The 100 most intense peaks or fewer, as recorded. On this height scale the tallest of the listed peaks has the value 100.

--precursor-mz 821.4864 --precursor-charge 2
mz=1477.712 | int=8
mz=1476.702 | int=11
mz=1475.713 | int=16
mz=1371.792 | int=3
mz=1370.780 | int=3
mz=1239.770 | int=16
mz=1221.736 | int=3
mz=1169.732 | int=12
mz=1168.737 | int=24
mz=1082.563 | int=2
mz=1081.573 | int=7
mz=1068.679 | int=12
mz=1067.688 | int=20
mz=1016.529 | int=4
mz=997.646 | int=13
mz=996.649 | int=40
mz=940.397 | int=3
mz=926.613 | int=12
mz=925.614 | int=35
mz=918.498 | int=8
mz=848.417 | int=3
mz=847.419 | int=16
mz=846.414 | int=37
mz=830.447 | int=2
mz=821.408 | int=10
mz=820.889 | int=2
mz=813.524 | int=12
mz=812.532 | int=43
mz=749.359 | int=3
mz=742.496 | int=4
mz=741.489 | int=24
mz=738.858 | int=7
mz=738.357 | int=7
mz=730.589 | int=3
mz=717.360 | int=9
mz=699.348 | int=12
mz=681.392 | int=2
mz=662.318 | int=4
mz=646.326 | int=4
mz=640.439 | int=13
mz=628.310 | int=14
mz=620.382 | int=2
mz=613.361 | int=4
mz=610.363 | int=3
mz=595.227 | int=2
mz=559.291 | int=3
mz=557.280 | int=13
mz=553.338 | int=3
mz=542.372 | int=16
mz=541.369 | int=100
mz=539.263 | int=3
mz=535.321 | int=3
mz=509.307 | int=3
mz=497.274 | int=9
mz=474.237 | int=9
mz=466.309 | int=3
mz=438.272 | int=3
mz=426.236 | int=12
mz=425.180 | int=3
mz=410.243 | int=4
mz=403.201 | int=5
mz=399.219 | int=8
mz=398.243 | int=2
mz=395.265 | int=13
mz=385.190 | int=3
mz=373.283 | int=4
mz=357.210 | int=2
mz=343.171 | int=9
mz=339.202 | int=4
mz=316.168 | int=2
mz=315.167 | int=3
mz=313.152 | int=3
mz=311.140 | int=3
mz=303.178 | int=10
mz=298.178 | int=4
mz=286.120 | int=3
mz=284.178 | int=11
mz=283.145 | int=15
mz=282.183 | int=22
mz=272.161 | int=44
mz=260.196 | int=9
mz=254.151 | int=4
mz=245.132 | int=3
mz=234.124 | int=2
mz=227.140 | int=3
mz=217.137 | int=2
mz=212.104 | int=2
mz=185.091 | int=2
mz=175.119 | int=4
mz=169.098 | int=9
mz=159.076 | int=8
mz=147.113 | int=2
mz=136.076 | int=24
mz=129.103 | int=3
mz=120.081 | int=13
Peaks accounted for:
129.103 y1-H2O
147.113 y1
159.076 b2
169.098 int. PA
217.137 int. LM-CO
245.132 int. LM
254.151 b3-H2O
260.196 y2
272.161 b3
282.183 int. PAI
298.178 int. TVP
315.167 int. ATAA
316.168 int. ALM
373.283 y3
385.190 b4-H2O
395.265 int. PAIL
403.201 b4
474.237 b5
541.369 y5
542.372 y5 13C
557.280 b6-H2O
620.382 y13++
628.310 b7-H2O
640.439 y6
646.326 b7
699.348 b8-H2O
717.360 b8
741.489 y7
742.496 y7 13C
812.532 y8
830.447 b9
925.614 y9
926.613 y9 13C
996.649 y10
997.646 y10 13C
1067.688 y11
1168.737 y12
1169.732 y12 13C
1239.770 y13
Best hit: SALMATAAIATVPAILK, confident
Modifications: none
Chemical formula: C74H132N18O21S
Theoretical neutral mass: 1640.9535 Da
Precursor mass error: +2.9 ppm
Intensity explained: 61%
Protein match: Uncharacterized protein (BruAb1_1647, Q57BL7)
Position in protein: 97-113
Protein's organism: Brucella abortus
Precursor neutral mass: 1640.958 Da
Order not fixed by the main ion series: S1-A2, P13-A14

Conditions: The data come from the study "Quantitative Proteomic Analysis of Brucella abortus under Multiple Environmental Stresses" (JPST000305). The origin of the sample is Brucella abortus. The proteins underwent trypsin digestion. The instrument in this experiment was Q Exactive.